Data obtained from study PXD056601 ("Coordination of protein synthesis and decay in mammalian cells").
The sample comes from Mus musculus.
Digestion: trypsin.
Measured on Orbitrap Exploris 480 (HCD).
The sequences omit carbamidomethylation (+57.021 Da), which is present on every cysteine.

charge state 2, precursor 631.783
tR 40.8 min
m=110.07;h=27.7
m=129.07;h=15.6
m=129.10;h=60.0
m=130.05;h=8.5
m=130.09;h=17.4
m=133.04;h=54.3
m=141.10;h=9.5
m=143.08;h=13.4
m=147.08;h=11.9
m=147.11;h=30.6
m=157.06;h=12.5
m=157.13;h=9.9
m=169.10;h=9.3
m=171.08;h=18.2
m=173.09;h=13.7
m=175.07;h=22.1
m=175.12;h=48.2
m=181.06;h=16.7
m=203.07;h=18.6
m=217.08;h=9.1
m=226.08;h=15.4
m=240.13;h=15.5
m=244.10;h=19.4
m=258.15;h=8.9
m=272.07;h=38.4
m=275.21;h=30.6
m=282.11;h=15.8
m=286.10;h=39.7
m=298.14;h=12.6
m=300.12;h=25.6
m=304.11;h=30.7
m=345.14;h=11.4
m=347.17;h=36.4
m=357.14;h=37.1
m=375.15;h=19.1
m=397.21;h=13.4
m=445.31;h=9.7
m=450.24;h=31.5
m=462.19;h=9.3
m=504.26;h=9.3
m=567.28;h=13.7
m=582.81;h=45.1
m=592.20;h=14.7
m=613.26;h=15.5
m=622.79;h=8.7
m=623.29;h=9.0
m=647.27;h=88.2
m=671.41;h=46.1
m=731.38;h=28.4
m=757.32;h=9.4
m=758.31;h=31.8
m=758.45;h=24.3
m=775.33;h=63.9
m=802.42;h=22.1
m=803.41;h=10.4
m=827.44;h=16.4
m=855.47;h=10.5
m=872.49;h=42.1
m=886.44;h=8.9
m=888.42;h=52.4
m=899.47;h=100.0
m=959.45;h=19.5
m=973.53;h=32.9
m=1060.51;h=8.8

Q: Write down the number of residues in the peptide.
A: Number of residues: 12.

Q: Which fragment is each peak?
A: a2 = 175.07, y1 = 175.12, b2 = 203.07, b3-18 = 286.10, b3 = 304.11, y3 = 347.17, b4-18 = 357.14, b4 = 375.15, y4 = 462.19, y6 = 647.27, y7-18 = 757.32, y7-17 = 758.31, y7 = 775.33, y8 = 888.42, y9 = 959.45, y10 = 1060.51

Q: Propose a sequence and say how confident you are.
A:
- SDTALQGQDGDR, probability 0.99

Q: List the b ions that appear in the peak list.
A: b2, b3 and b4.

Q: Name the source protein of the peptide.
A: Death domain-containing membrane protein NRADD (Nradd, Q8CJ26), residues 12 to 23.

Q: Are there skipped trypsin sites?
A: Missed sites: 0.

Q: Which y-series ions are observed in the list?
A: y1, y3, y4, y6, y7, y8, y9 and y10.